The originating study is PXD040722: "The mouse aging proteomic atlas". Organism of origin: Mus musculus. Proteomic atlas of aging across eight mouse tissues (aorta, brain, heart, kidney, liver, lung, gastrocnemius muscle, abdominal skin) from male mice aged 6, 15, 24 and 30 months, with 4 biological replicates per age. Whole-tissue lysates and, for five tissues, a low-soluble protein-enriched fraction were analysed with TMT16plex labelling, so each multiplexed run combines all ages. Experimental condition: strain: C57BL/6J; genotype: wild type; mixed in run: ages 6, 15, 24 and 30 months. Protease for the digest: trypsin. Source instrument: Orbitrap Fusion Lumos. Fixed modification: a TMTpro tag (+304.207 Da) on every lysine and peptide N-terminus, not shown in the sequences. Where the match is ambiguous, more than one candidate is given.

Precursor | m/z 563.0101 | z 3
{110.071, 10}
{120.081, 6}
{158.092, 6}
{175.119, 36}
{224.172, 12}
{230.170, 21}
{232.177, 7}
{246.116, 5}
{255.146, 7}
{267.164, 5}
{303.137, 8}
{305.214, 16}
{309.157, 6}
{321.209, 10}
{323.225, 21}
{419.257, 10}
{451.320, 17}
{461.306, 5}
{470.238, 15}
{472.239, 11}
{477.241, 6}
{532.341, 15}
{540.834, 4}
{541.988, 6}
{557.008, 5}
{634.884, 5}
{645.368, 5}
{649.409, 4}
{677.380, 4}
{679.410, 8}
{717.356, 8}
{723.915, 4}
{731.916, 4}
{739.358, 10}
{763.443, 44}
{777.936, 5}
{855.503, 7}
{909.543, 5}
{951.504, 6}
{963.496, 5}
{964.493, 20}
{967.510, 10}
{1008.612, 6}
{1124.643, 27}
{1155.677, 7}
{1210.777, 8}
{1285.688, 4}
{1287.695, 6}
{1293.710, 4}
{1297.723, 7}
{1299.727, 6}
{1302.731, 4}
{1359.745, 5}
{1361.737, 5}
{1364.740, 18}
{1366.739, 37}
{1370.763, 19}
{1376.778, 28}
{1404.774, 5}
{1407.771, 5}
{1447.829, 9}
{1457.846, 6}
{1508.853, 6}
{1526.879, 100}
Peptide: NLFVKSAGSR
Conf.: firm, 99%
PTMs: only the fixed ones | Precursor mass error: +0.6 ppm | Intensity explained: 19% | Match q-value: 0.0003 | Order taken from the database: A7-S9
Explained peaks:
{110.071, 10} "unassigned"
{120.081, 6} "imm. F"
{158.092, 6} "y1-NH3"
{175.119, 36} "y1"
{224.172, 12} "unassigned"
{230.170, 21} "unassigned"
{232.177, 7} "unassigned"
{246.116, 5} "unassigned"
{255.146, 7} "unassigned"
{267.164, 5} "unassigned"
{303.137, 8} "unassigned"
{305.214, 16} "tag ion"
{309.157, 6} "unassigned"
{321.209, 10} "unassigned"
{323.225, 21} "unassigned"
{419.257, 10} "b1"
{451.320, 17} "unassigned"
{461.306, 5} "unassigned"
{470.238, 15} "unassigned"
{472.239, 11} "unassigned"
{477.241, 6} "y5"
{532.341, 15} "b2"
{540.834, 4} "unassigned"
{541.988, 6} "unassigned"
{557.008, 5} "precursor-H2O(3+)"
{634.884, 5} "y9(2+)"
{645.368, 5} "unassigned"
{649.409, 4} "b6(2+)"
{677.380, 4} "unassigned"
{679.410, 8} "b3"
{717.356, 8} "unassigned"
{723.915, 4} "unassigned"
{731.916, 4} "unassigned"
{739.358, 10} "unassigned"
{763.443, 44} "unassigned"
{777.936, 5} "unassigned"
{855.503, 7} "unassigned"
{909.543, 5} "y6"
{951.504, 6} "unassigned"
{963.496, 5} "unassigned"
{964.493, 20} "unassigned"
{967.510, 10} "unassigned"
{1008.612, 6} "y7"
{1124.643, 27} "unassigned"
{1155.677, 7} "y8"
{1210.777, 8} "b5"
{1285.688, 4} "unassigned"
{1287.695, 6} "unassigned"
{1293.710, 4} "unassigned"
{1297.723, 7} "unassigned"
{1299.727, 6} "unassigned"
{1302.731, 4} "unassigned"
{1359.745, 5} "unassigned"
{1361.737, 5} "unassigned"
{1364.740, 18} "unassigned"
{1366.739, 37} "unassigned"
{1370.763, 19} "unassigned"
{1376.778, 28} "unassigned"
{1404.774, 5} "unassigned"
{1407.771, 5} "unassigned"
{1447.829, 9} "unassigned"
{1457.846, 6} "unassigned"
{1508.853, 6} "unassigned"
{1526.879, 100} "unassigned"